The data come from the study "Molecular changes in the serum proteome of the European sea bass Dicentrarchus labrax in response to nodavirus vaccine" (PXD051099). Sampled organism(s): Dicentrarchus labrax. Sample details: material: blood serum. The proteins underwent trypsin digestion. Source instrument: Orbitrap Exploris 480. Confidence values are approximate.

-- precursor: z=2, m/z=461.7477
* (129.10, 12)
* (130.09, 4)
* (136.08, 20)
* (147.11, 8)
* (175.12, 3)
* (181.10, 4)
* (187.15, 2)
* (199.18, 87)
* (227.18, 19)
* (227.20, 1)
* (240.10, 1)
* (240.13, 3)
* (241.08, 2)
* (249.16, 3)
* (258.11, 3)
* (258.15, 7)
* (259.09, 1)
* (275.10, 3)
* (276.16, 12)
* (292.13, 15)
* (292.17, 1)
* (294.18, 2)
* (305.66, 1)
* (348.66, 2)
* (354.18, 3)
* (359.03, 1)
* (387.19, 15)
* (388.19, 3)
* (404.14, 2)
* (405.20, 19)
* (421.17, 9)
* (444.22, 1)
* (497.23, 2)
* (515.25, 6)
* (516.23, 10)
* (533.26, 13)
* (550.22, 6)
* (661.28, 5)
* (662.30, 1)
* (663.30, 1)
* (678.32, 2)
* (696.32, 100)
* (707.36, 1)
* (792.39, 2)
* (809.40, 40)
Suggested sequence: LLYQEEK
Conf.: firm
Modified residues: none
Calculated monoisotopic mass: 921.4807 Da
Mass error: +0.1 ppm
Backbone bonds with an ion: 6 of 6
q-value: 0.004
Protein: Alpha-2-macroglobulin (LOC127362918, A0A8P4G962)
Position in protein: 1330-1336
Taxon: Dicentrarchus labrax
Observed mass: 921.481 Da
Order not fixed by the main ion series: none
Interpreted peaks:
696.32,y5
199.18,a2
809.40,y6
136.08,Imm-Y
227.18,b2
405.20,y3
387.19,y3-18
292.13,YQ internal
533.26,y4
276.16,y2
129.10,y1-18
516.23,y4-17
421.17,YQE internal
147.11,y1
258.15,y2-18
515.25,y4-18
550.22,YQEE internal
130.09,y1-17
258.11,QE internal
348.66,y5(2+)
678.32,y5-18
241.08,EE-18 internal
259.09,EE internal
240.10,QE-18 internal